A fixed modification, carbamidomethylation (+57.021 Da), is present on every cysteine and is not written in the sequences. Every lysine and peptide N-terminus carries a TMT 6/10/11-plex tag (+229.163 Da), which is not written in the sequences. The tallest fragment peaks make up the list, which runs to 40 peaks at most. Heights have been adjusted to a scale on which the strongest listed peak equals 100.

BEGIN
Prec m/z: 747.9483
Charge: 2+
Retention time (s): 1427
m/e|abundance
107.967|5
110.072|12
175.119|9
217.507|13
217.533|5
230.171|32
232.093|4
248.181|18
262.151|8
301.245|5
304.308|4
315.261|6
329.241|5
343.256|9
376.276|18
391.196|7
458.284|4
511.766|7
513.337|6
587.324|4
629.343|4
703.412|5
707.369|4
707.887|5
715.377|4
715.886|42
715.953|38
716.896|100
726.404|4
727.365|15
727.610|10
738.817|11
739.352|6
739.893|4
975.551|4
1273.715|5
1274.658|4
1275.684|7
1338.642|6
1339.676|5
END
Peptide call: ILM(ox)EHIHK
Confidence: 90%
PTMs: oxidation on M3
Molecular formula: C62[13C]8H117N15[15N]2O16S
Error: +1.8 ppm
Intensity explained: 28%
Bonds covered: 3 of 7
Order taken from the database: L2-I6
Fragment ions: immonium H at 110.072, cleaved tag at 230.171, a1 at 315.261, b1 at 343.256, y1 at 376.276, y6-NH3++ at 511.766, y2 at 513.337, parent-CH4SO++ at 715.953, y6-CH4SO at 975.551

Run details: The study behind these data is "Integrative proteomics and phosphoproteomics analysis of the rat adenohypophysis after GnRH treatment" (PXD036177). Species sampled: Rattus norvegicus. Enzyme: trypsin. Data were collected with HCD fragmentation on Q Exactive HF.